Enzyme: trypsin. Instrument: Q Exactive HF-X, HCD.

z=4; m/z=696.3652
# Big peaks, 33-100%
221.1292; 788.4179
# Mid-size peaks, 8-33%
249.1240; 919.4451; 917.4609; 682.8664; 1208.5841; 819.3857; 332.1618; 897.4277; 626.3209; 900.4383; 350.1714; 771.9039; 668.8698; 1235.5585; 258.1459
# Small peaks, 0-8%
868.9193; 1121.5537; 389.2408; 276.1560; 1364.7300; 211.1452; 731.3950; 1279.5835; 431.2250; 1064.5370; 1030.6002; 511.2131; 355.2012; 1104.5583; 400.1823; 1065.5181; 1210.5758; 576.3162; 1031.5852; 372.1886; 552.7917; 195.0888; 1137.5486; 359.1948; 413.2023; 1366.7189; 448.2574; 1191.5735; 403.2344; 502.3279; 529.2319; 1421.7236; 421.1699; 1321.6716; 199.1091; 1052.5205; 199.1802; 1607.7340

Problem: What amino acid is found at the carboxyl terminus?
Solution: It is lysine (K).

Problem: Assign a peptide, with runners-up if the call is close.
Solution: KVGYQADKVDFIPISGFEGDNLIEK
Reliability: 0.99
Lower-ranked matches: none close

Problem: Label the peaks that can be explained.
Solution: 276.16 y2+, 389.24 y3+, 502.33 y4+, 731.40 y6+, 788.42 y7+, 917.46 y8+, 1064.54 y9+, 1121.55 y10+, 1208.58 y11+, 1321.67 y12+, 448.26 b4+, 576.32 b5+, 552.79 b10++, 626.32 b11++, 1364.73 b12+, 682.87 b12++, 258.15 y2-H2O+, 900.44 y8-NH3+, 211.15 b2-NH3+, 431.23 b4-NH3+, 355.20 internal PISG, 400.18 internal GDNL, 421.17 internal SGFE